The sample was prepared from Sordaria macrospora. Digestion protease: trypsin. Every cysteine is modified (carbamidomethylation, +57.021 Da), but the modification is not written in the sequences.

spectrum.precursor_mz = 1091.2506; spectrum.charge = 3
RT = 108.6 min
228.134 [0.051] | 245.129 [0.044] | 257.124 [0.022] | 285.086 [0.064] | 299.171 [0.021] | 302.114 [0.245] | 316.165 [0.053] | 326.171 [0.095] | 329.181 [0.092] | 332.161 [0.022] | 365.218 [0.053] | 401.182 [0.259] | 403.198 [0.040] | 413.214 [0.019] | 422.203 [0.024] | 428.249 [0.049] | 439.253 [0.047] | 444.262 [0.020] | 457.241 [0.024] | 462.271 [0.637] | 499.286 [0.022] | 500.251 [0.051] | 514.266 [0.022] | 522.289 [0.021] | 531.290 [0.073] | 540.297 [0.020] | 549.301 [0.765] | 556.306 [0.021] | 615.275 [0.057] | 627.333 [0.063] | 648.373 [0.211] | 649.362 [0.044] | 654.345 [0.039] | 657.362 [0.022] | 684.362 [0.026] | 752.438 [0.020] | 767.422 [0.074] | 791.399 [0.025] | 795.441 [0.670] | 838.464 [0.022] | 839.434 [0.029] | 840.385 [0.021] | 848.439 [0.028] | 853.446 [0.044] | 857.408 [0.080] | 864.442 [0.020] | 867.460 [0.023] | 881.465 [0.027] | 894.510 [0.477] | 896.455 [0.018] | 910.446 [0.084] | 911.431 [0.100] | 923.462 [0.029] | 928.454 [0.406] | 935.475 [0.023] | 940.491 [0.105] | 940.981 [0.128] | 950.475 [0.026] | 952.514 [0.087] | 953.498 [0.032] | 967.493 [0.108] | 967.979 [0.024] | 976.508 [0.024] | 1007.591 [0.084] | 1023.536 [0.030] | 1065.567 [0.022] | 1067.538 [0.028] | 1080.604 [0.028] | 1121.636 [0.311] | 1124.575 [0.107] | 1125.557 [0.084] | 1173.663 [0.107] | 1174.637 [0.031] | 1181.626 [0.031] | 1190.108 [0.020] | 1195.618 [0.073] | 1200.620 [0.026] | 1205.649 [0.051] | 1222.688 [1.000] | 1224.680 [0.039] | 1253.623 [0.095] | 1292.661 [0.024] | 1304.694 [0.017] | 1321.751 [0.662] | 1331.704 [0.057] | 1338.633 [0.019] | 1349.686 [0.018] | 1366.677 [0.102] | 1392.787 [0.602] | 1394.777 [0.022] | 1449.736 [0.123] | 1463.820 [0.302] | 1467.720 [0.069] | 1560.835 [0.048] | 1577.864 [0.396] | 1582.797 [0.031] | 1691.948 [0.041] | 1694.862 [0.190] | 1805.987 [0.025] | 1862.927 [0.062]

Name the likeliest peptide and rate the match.
1. WDVVDNKAPVELTNLNAAVTNLVFVSPFAK | firm

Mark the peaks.
228.134 is internal-NL | 245.129 is internal-PF | 257.124 is internal-NAA | 299.171 is internal-LNA | 302.114 is b2 | 316.165 is internal-PFA | 326.171 is internal-PVE | 329.181 is internal-LTN | 332.161 is internal-SPF | 365.218 is y3 | 401.182 is b3 | 403.198 is internal-SPFA | 413.214 is internal-NLNA | 428.249 is internal-VTNL | 439.253 is internal-PVEL | 444.262 is y4-H2O | 457.241 is internal-VDNK | 462.271 is y4 | 500.251 is b4 | 531.290 is y5-H2O | 549.301 is y5 | 615.275 is b5 | 648.373 is y6 | 654.345 is internal-PVELTN | 791.399 is b14++ | 795.441 is y7 | 839.434 is b15-NH3++ | 840.385 is b7-NH3 | 857.408 is b7 | 894.510 is y8 | 896.455 is b16-NH3++ | 910.446 is b8-H2O | 911.431 is b8-NH3 | 928.454 is b8 | 940.491 is b17++ | 967.493 is b18-NH3++ | 1007.591 is y9 | 1067.538 is b20-NH3++ | 1121.636 is y10 | 1124.575 is b10 | 1205.649 is y11-NH3 | 1222.688 is y11 | 1253.623 is b11 | 1321.751 is y12 | 1349.686 is b12-NH3 | 1392.787 is y13 | 1449.736 is b13-H2O | 1463.820 is y14 | 1560.835 is y15-NH3 | 1577.864 is y15 | 1694.862 is b15 | 1862.927 is b17-NH3

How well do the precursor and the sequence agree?
From the calculated m/z, 1091.2502, an error of +0.3 ppm follows.

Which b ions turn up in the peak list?
b2, b3, b4, b5, b7, b8, b10, b11, b14, b15 and b17.

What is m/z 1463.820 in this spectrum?
The peak at m/z 1463.820 is y14: the last 14 residues (AAVTNLVFVSPFAK), charge 1+.

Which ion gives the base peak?
The peak at m/z 1222.688 comes from y11, that is, the last 11 residues (TNLVFVSPFAK), charge 1+.